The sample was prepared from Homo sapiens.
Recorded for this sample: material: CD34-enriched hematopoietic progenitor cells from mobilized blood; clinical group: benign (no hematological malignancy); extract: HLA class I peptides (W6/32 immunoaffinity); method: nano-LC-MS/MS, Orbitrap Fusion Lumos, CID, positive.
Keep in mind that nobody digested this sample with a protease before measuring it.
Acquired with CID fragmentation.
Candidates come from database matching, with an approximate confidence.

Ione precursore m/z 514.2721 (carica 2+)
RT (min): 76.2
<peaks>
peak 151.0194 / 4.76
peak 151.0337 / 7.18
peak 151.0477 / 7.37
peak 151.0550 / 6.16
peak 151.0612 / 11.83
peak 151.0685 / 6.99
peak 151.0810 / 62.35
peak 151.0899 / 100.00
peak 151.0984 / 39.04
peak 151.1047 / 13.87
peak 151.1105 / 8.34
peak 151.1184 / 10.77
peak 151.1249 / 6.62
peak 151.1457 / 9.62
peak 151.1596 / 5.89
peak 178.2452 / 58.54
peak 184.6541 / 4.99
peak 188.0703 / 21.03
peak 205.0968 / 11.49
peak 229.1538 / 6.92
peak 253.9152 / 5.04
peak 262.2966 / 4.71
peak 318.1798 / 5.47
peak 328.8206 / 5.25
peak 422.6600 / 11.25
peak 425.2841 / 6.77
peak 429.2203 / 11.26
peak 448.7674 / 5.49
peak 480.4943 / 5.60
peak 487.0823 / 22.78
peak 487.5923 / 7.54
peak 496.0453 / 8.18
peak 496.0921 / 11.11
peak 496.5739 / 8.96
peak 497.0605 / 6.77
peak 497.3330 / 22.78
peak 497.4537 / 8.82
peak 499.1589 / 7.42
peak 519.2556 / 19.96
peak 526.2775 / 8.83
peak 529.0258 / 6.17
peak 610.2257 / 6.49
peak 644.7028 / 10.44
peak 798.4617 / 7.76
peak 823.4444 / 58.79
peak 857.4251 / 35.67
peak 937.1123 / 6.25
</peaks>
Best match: GLFAHPSLW
Match confidence: 99%
Elemental formula: C51H70N12O11
Theoretical neutral mass: 1026.5287 Da
Precursor error: +0.9 ppm
Matched intensity: 18%
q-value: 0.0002
Protein: Nuclear pore complex protein Nup85 (NUP85, Q9BW27)
Location: 409-417
Species: Homo sapiens
Annotated peaks:
<peaks>
peak 151.0194 / 4.76 "?"
peak 151.0337 / 7.18 "?"
peak 151.0477 / 7.37 "?"
peak 151.0550 / 6.16 "?"
peak 151.0612 / 11.83 "?"
peak 151.0685 / 6.99 "?"
peak 151.0810 / 62.35 "?"
peak 151.0899 / 100.00 "?"
peak 151.0984 / 39.04 "?"
peak 151.1047 / 13.87 "?"
peak 151.1105 / 8.34 "?"
peak 151.1184 / 10.77 "?"
peak 151.1249 / 6.62 "?"
peak 151.1457 / 9.62 "?"
peak 151.1596 / 5.89 "?"
peak 178.2452 / 58.54 "?"
peak 184.6541 / 4.99 "?"
peak 188.0703 / 21.03 "?"
peak 205.0968 / 11.49 "y1"
peak 229.1538 / 6.92 "?"
peak 253.9152 / 5.04 "?"
peak 262.2966 / 4.71 "?"
peak 318.1798 / 5.47 "b3"
peak 328.8206 / 5.25 "?"
peak 422.6600 / 11.25 "?"
peak 425.2841 / 6.77 "?"
peak 429.2203 / 11.26 "y7++"
peak 448.7674 / 5.49 "?"
peak 480.4943 / 5.60 "?"
peak 487.0823 / 22.78 "?"
peak 487.5923 / 7.54 "?"
peak 496.0453 / 8.18 "?"
peak 496.0921 / 11.11 "?"
peak 496.5739 / 8.96 "?"
peak 497.0605 / 6.77 "?"
peak 497.3330 / 22.78 "?"
peak 497.4537 / 8.82 "?"
peak 499.1589 / 7.42 "?"
peak 519.2556 / 19.96 "?"
peak 526.2775 / 8.83 "b5"
peak 529.0258 / 6.17 "?"
peak 610.2257 / 6.49 "?"
peak 644.7028 / 10.44 "?"
peak 798.4617 / 7.76 "?"
peak 823.4444 / 58.79 "b8"
peak 857.4251 / 35.67 "y7"
peak 937.1123 / 6.25 "?"
</peaks>